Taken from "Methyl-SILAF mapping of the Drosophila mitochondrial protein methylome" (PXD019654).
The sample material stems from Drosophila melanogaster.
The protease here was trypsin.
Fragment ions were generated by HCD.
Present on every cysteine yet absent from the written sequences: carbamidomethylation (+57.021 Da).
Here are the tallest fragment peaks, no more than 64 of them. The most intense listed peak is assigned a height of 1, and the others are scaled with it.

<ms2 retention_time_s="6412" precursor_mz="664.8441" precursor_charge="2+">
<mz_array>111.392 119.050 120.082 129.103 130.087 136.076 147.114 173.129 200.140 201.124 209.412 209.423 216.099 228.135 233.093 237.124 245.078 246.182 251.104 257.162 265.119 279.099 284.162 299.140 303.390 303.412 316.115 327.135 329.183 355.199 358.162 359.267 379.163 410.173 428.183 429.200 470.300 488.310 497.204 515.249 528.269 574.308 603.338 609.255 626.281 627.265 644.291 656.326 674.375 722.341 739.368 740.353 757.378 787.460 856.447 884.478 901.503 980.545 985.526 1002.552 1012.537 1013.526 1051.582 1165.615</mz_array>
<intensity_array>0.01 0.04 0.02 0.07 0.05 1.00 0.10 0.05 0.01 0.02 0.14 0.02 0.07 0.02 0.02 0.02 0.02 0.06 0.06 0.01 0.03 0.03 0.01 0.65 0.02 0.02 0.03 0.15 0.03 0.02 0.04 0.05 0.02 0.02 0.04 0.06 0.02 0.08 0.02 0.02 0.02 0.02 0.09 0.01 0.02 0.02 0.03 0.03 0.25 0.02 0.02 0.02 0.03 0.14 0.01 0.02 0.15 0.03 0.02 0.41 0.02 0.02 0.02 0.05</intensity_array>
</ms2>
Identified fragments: 147.114 (y1+), 246.182 (y2+), 359.267 (y3+), 488.310 (y4+), 603.338 (y5+), 674.375 (y6+), 787.460 (y7+), 901.503 (y8+), 1002.552 (y9+), 1165.615 (y10+), 327.135 (b2+), 428.183 (b3+), 129.103 (y1-H2O+), 130.087 (y1-NH3+), 470.300 (y4-H2O+), 884.478 (y8-NH3+), 985.526 (y9-NH3+), 574.308 (y10-H2O++), 410.173 (b3-H2O+), 299.140 (a2+), 656.326 (prec-NH3++), 200.140 (internal-NL-CO), 216.099 (internal-TN), 228.135 (internal-NL), 237.124 (internal-YT-CO), 245.078 (internal-DE), 265.119 (internal-YT), 316.115 (internal-ADE), 329.183 (internal-TNL), 358.162 (internal-DEL), 379.163 (internal-YTN), 429.200 (internal-LADE), 136.076 (immonium Y)
Best hit: YYTNLADELVK - almost certain
Modifications: none | Calculated monoisotopic mass: 1327.6660 Da | Share of listed intensity explained: 82% | Backbone bonds with an ion: 10 of 10 | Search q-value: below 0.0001 | Neutral mass: 1327.674 Da